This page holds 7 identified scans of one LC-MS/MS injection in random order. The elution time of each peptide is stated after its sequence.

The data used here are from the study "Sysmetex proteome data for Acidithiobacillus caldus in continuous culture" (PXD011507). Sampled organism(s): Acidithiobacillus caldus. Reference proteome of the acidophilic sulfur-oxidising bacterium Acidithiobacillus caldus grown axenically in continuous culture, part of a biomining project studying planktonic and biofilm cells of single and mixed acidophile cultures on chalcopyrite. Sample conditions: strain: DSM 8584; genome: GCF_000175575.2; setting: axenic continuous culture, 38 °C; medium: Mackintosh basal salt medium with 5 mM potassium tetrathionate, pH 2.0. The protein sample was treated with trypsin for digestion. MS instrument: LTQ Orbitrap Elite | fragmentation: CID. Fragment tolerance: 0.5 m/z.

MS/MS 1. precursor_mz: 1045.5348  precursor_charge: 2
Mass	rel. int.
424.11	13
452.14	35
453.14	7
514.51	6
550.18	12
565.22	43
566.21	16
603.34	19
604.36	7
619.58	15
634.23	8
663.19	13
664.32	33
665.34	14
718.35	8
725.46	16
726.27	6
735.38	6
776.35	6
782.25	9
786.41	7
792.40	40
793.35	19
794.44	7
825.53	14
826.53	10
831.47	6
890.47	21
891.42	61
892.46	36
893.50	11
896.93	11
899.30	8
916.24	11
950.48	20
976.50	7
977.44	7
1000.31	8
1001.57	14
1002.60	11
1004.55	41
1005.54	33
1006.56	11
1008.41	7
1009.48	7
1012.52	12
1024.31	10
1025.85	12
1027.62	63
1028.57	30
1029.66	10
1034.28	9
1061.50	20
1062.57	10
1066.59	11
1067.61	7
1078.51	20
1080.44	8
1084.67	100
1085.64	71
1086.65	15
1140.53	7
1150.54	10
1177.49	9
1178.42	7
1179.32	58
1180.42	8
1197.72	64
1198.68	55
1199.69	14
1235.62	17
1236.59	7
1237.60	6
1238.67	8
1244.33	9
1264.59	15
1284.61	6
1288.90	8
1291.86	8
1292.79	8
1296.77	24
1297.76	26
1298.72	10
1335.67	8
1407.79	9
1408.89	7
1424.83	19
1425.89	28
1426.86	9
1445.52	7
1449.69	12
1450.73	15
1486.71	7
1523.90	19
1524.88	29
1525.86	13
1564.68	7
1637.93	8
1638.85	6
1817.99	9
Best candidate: AILLDGGDAWQGSATSLWTK
Confidence in the match: 0.99
Fragment matches: b_12 = 1197.72, b_12 13C = 1198.68, b_6-H2O = 565.22, y_9 = 950.48, y_10 = 1078.51, y_10-NH3 = 1061.50, b_6-H2O 13C = 566.21, y_13 = 1450.73, y_11 = 1264.59, b_10 = 1012.52, y_17^2 = 896.93, y_10-NH3 13C = 1062.57, y_12 = 1335.67, y_5 = 634.23, y_6-NH3 = 718.35, y_15 = 1564.68, b_11 = 1140.53, y_16-H2O^2 = 831.47, y_6 = 735.38, b_13 = 1284.61
Elution time: 79.1 minutes

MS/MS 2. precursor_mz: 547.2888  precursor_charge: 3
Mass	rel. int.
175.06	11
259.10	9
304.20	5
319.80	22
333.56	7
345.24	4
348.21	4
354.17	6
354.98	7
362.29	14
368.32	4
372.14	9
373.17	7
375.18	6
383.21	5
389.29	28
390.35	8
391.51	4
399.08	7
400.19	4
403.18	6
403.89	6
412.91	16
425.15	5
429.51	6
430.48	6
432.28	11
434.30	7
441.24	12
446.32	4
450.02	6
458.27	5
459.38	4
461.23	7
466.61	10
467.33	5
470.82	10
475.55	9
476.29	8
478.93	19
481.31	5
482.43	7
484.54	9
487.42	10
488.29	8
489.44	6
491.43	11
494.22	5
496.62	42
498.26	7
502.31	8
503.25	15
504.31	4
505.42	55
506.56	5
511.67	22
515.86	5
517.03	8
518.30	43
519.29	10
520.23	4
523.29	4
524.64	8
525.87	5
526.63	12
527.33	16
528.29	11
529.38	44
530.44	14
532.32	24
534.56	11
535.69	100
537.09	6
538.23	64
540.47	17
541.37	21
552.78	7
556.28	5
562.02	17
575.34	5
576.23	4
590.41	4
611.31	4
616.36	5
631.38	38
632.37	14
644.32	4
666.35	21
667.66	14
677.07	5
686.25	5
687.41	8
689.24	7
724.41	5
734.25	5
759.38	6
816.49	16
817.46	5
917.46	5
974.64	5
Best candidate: LRMQHGTGQLGNTAR
Confidence in the match: 0.99
Fragment matches: b_9^2 = 505.42, b_4 = 529.38, y_5 = 518.30, y_6 = 631.38, prec-H2O^3 = 541.37, b_5 = 666.35, y_10-H2O^2 = 478.93, b_10^2 = 562.02, y_8 = 816.49, b_7^2 = 412.91, y_6 13C = 632.37, b_4 13C = 530.44, b_6^2 = 362.29, b_8^2 = 441.24, b_8-H2O^2 or b_12^3 = 432.28, y_1 = 175.06, y_5 13C = 519.29, y_4 = 461.23, y_7 = 759.38, y_8 13C = 817.46, y_9 = 917.46, y_11^2 = 556.28, b_3-H2O = 383.21, b_11^2 = 590.41
Elution time: 32.1 minutes

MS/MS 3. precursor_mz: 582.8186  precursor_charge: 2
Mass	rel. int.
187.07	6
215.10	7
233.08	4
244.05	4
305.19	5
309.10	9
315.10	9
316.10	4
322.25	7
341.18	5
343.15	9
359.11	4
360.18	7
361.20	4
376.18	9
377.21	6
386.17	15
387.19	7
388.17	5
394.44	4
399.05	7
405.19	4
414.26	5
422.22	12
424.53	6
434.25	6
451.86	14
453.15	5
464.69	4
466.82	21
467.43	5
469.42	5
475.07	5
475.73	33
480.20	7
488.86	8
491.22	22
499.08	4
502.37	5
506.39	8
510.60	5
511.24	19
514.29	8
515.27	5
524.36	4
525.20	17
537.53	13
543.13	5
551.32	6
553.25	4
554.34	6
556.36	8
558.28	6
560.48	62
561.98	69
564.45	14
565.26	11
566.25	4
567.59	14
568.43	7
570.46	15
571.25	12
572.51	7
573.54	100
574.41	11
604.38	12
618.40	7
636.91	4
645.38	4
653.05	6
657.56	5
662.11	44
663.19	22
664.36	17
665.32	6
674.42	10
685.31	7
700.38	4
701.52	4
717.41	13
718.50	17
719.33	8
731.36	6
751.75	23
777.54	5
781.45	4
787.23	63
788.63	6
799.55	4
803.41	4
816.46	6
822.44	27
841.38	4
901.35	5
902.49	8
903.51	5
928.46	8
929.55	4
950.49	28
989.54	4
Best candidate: TLQAFIGETGK
Confidence in the match: 0.99
Fragment matches: prec-H2O^2 = 573.54, y_9^2 = 475.73, y_9 = 950.49, y_8 = 822.44, y_5 = 491.22, a_4 = 386.17, y_6 = 604.38, b_6 = 674.42, y_7^2 = 376.18, a_3 = 315.10, b_3 = 343.15, b_2 = 215.10, y_4 = 434.25, b_7 = 731.36, y_3 = 305.19, b_4 = 414.26
Elution time: 43.9 minutes

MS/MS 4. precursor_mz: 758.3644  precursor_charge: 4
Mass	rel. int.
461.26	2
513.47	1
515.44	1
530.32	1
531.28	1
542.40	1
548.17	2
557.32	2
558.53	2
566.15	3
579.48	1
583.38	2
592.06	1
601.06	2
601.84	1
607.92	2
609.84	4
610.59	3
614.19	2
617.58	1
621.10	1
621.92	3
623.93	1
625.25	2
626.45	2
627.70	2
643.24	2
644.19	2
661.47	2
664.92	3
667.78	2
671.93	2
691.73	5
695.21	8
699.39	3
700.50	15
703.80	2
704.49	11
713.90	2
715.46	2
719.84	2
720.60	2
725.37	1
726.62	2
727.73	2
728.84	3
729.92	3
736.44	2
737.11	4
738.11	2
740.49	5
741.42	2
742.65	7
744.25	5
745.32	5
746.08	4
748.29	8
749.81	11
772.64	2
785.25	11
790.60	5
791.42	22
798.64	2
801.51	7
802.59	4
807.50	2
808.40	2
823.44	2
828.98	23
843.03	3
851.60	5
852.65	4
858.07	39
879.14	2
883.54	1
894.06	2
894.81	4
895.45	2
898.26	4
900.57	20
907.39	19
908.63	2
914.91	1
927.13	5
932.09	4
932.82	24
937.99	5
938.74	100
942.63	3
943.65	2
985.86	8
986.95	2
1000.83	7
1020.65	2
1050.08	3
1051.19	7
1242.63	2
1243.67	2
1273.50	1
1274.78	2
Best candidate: SMNQSLGADRSAGAAFHSPNVMGTGIYYK
Confidence in the match: 0.99
Fragment matches: y_26^3 = 900.57, y_17^2 = 907.39, y_19^2 = 985.86, y_7 = 801.51, y_7 13C = 802.59, b_21^2 = 1050.08, y_18^2 = 942.63, y_14^2 = 807.50
Elution time: 52.0 minutes

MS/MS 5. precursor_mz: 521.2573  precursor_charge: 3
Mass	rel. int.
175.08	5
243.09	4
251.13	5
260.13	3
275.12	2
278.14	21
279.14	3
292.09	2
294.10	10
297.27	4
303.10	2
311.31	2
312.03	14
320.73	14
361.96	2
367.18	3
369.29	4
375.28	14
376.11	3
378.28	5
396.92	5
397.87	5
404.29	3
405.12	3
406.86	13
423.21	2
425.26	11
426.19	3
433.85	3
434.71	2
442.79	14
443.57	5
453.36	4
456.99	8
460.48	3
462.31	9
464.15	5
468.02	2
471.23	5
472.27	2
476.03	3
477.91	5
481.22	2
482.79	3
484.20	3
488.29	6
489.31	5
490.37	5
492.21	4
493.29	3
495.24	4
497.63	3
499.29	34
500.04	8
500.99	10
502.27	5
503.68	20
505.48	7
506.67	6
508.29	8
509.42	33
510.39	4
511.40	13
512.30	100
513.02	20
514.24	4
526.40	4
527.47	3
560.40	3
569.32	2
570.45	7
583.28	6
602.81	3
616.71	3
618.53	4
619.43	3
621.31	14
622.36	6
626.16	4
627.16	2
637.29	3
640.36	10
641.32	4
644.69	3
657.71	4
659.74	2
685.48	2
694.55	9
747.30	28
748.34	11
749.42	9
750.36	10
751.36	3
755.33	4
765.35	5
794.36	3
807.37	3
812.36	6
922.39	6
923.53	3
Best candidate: YRGMIEGDGGTIHR
Confidence in the match: 0.99
Fragment matches: y_6^2 = 320.73, y_2 = 312.03, b_5 = 621.31, y_8^2 = 406.86, y_3 = 425.26, b_6 = 750.36, y_2-H2O = 294.10, y_6 = 640.36, b_13^2 = 694.55, b_8 = 922.39, y_8 = 812.36, y_5 = 583.28, y_1 = 175.08, y_4 = 526.40, y_7 = 755.33, y_6 13C = 641.32, b_6 13C = 751.36, b_8 13C = 923.53, b_7 = 807.37, y_3 13C = 426.19
Elution time: 33.0 minutes

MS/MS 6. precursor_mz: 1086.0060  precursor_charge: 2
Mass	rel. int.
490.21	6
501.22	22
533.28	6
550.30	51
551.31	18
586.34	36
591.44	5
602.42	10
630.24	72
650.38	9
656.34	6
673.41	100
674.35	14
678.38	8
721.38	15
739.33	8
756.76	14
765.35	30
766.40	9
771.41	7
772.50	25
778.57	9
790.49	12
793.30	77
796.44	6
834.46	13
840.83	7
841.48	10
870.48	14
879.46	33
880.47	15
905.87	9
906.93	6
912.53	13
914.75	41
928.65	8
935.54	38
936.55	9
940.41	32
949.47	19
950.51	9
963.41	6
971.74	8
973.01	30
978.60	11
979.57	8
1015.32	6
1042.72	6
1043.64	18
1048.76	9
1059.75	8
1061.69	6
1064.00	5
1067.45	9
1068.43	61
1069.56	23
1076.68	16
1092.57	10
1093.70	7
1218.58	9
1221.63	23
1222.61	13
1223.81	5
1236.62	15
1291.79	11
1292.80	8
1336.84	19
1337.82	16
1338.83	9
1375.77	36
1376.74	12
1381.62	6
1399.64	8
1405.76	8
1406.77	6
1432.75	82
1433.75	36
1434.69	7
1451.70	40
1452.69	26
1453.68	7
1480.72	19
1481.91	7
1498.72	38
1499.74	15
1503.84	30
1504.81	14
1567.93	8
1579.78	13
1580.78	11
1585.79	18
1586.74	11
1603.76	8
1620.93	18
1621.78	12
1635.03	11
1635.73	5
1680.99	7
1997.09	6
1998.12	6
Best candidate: AASGSYMAGPDDIYVSPSQVR
Confidence in the match: 0.90
Fragment matches: y_6 = 673.41, y_13 = 1432.75, y_8 = 935.54, b_15 = 1498.72, y_12 = 1375.77, y_13 13C = 1433.75, y_5 = 586.34, y_14 = 1503.84, y_7 = 772.50, b_15-H2O = 1480.72, b_16 = 1585.79, b_13 = 1236.62, b_15 13C = 1499.74, b_8-H2O = 721.38, y_6 13C = 674.35, y_14 13C = 1504.81, y_12 13C = 1376.74, b_16 13C = 1586.74, y_9 = 1048.76, y_8 13C = 936.55, b_13-H2O = 1218.58, b_7-H2O = 650.38, b_14 = 1399.64, y_18^2 = 971.74, b_8 = 739.33, b_15-H2O 13C = 1481.91, y_19^2 = 1015.32, b_9 = 796.44, b_20 13C = 1998.12, y_6-NH3 = 656.34, b_20 = 1997.09, b_14-H2O = 1381.62
Elution time: 50.2 minutes

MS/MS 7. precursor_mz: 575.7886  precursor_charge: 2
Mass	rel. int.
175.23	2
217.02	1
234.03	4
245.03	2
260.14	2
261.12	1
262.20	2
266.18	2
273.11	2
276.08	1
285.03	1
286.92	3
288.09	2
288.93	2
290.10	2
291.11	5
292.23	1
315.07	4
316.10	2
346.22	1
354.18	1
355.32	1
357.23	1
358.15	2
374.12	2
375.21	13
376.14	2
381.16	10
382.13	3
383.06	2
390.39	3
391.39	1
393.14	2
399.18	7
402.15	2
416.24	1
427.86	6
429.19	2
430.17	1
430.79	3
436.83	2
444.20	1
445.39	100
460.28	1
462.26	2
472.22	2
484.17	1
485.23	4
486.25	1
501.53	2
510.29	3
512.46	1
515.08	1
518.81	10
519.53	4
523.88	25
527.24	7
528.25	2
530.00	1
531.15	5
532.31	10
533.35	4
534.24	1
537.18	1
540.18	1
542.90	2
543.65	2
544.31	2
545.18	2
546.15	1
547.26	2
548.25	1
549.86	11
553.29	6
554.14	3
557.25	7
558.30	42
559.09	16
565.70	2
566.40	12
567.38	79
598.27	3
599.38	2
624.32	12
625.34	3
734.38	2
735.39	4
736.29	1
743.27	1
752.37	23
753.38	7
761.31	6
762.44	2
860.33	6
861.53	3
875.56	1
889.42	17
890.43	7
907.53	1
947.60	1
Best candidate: NFHQAYVSGK
Confidence in the match: 0.99
Fragment matches: y_8^2 = 445.39, y_7 = 752.37, y_8 = 889.42, y_6 = 624.32, b_3-H2O = 381.16, y_9^2 = 518.81, y_8 13C = 890.43, b_3 = 399.18, b_4 = 527.24, y_7 13C = 753.38, y_5 = 553.29, b_7 = 860.33, b_6 = 761.31, y_3 = 291.11, y_7-NH3 = 735.39, a_2 = 234.03, y_6 13C = 625.34, b_5 = 598.27, b_2-NH3 = 245.03, b_6 13C = 762.44, y_7-H2O = 734.38, b_4 13C = 528.25, b_5 13C = 599.38, y_7-NH3 13C = 736.29
Elution time: 27.6 minutes